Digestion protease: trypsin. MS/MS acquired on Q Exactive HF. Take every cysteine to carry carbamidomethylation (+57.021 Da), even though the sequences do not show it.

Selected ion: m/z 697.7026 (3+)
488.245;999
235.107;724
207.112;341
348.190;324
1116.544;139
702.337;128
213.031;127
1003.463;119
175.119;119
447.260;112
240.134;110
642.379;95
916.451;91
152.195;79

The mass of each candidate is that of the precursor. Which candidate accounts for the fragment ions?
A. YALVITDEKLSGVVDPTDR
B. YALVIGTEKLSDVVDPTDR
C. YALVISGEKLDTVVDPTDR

The answer is YALVIGTEKLSDVVDPTDR, option B.

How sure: 99%
Assignments:
175.119	y(1)
207.112	a(2)
235.107	b(2)
348.190	b(3)
447.260	b(4)
488.245	y(4)
702.337	y(6)
916.451	y(8)
1003.463	y(9)
1116.544	y(10)